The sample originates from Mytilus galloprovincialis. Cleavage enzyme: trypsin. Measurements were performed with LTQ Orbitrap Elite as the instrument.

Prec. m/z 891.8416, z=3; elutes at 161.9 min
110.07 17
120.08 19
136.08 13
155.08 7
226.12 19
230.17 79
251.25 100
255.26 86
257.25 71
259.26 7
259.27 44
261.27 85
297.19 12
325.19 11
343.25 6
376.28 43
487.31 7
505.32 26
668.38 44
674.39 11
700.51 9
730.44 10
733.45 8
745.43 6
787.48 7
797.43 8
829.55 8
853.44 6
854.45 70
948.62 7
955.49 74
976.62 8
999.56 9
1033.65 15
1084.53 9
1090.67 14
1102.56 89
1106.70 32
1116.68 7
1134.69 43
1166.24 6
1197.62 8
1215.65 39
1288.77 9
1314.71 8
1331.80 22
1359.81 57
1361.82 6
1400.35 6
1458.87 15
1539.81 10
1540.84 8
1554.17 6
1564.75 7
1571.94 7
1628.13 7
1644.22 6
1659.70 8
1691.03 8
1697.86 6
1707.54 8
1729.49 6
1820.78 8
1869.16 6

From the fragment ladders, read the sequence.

The neutral mass calculated from the precursor m/z 891.8416 and charge 3+ is 2672.503 Da.

y series (read from the C-terminus; start 19.018, water plus a proton):
y1 376.28: +357.26 = K(+229.16)
y2 505.32: +129.04 = E
y3 668.38: +163.06 = Y
y4 797.43: +129.05 = E
y5 854.45: +57.02 = G
y6 955.49: +101.04 = T
y7 1102.56: +147.07 = F
y8 1215.65: +113.09 = L/I
y9 1314.71: +99.06 = V
y 1539.81: +225.10 = a gap consistent with P + Q
How far from the last y ion to MH+? 1133.70 = residues left unassigned

b ions: N-terminus first, starting mass one proton (1.007):
b1 343.25: +342.24 = L/I with the terminal +229.16
b2 700.51: +357.26 = K(+229.16)
b3 829.55: +129.04 = E
b4 976.62: +147.07 = F
b5 1033.65: +57.03 = G
b6 1134.69: +101.04 = T
b8 1288.77: +154.08 = a gap consistent with G + P
b9 1359.81: +71.04 = A
b10 1458.87: +99.06 = V
b11 1571.94: +113.07 = L/I

That gives (tmt)-LK(tmt)EFGT[154.08 Da]AVLFTGEYEK(tmt); these steps do not settle the rest. Each L may be isoleucine.

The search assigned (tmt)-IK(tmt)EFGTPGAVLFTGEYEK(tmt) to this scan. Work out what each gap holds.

The gap of 154.08 is PG, calculated 154.074.
Calculated mass 2672.503 Da; observed 2672.503 Da.

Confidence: 99%
Fragment assignments:
mz,ion
120.08,Imm-F
136.08,Imm-Y
155.08,int. PG
226.12,int. PGA
230.17,whole tag
325.19,int. PGAV
343.25,b1
376.28,y1
487.31,y2-H2O
505.32,y2
668.38,y3
700.51,b2
797.43,y4
829.55,b3
854.45,y5
948.62,a4
955.49,y6
976.62,b4
1033.65,b5
1084.53,y7-H2O
1102.56,y7
1106.70,a6
1116.68,b6-H2O
1134.69,b6
1197.62,y8-H2O
1215.65,y8
1288.77,b8
1314.71,y9
1331.80,a9
1359.81,b9
1458.87,b10
1539.81,y12
1571.94,b11